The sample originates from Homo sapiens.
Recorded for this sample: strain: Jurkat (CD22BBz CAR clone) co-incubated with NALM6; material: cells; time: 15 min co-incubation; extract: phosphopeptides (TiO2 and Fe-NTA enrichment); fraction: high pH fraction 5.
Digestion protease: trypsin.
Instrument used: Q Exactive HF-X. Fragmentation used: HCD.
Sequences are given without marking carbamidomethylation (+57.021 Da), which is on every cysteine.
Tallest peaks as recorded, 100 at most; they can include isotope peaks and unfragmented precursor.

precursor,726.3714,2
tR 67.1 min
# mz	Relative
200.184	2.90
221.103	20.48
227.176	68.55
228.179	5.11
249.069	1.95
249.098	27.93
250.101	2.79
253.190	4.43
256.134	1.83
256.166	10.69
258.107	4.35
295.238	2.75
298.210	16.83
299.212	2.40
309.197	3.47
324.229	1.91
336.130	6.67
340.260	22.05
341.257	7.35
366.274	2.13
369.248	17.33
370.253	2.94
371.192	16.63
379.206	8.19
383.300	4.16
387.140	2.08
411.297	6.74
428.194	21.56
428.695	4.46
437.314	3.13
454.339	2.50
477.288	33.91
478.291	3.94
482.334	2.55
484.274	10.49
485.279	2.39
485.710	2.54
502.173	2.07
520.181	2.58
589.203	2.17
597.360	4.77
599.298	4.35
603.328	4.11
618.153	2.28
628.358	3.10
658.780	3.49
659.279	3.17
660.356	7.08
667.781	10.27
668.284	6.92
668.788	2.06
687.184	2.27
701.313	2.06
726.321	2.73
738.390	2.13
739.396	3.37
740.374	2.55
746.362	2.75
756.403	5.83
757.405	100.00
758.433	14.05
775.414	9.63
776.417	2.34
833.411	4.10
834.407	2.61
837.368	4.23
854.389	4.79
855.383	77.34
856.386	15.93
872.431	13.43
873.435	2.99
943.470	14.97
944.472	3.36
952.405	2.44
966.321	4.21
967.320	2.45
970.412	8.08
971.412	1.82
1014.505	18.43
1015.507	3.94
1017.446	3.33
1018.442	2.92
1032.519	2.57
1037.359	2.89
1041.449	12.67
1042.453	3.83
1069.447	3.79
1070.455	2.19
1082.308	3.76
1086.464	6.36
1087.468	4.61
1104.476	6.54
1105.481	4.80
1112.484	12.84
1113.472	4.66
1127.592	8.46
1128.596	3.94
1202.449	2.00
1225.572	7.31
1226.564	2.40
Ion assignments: b2+ (227.176) | b2+ iso1 (228.179) | int(LAA) (256.166) | int(AAD) (258.107) | y2+ (309.197) | b3+ (340.260) | int(LLAA) (369.248) | int(LLAA) iso1 (370.253) | int(LAAD) (371.192) | y8-H3PO4++ (379.206) | a4+ (383.300) | b4+ (411.297) | y8++ (428.194) | y8++ iso1 (428.695) | a5+ (454.339) | y4+ (477.288) | y4+ iso1 (478.291) | b5+ (482.334) | y9++ (485.710) | b6+ (597.360) | y6-H3PO4+ (603.328) | y7-H3PO4+ (660.356) | y6+ (701.313) | y8-H3PO4+ (757.405) | y8-H2O+ (837.368) | y8+ (855.383) | y8+ iso1 (856.386) | y9-H3PO4+ (872.431) | y9-H3PO4+ iso1 (873.435) | y10-H3PO4+ (943.470) | y10-H3PO4+ iso1 (944.472) | y9-H2O+ (952.405) | y9+ (970.412) | y9+ iso1 (971.412) | y11-H3PO4+ (1014.505) | y11-H3PO4+ iso1 (1015.507) | y10+ (1041.449) | y10+ iso1 (1042.453) | y11+ (1112.484) | y12-H3PO4+ (1127.592) | y12-H3PO4+ iso1 (1128.596) | y12+ (1225.572)
Possible peptides:
- LLLAADPGGS[Phospho]PAQR[Label:13C(6)] | 99%
Formula: C53[13C]6H101N18O22P | Calculated monoisotopic mass: 1450.7277 Da | Error: +0.4 ppm | Matched intensity: 67% | Backbone bonds with an ion: 8 of 13 | Protein: Alpha-tubulin N-acetyltransferase 1 (ATAT1, Q5SQI0)